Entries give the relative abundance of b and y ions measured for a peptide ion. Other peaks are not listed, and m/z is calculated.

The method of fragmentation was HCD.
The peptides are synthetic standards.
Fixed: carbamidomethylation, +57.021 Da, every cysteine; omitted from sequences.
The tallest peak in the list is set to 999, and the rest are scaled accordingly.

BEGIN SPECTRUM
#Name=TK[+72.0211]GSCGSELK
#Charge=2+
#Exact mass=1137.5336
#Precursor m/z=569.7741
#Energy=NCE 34
mass/charge intensity Ion
147.113 411 y1
260.197 34 y2
359.193 50 b3
663.277 75 b6
837.377 999 y8
END SPECTRUM

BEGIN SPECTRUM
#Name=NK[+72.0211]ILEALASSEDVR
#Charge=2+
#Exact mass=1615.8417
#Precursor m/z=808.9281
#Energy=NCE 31
mass/charge intensity Ion
175.119 308 y1
274.187 262 y2
315.166 999 b2
389.214 67 y3
428.250 452 b3
474.243 108 y9^2
541.334 64 b4
605.289 61 y5
670.377 32 b5
692.321 221 y6
741.414 72 b6
763.358 352 y7
854.498 31 b7
876.442 192 y8
925.535 13 b8
947.479 184 y9
1076.522 319 y10
1189.606 329 y11
1228.642 5 b11
1302.690 208 y12
1442.737 9 b13
END SPECTRUM

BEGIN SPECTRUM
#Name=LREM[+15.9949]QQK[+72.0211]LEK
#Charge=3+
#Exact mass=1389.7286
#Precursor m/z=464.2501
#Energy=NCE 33
mass/charge intensity Ion
147.113 999 y1
270.192 362 b2
273.639 120 b4^2
276.155 461 y2
337.668 212 b5^2
389.239 442 y3
399.235 545 b3
546.270 537 b4
589.356 860 y4
674.329 109 b5
717.414 187 y5
802.388 370 b6
END SPECTRUM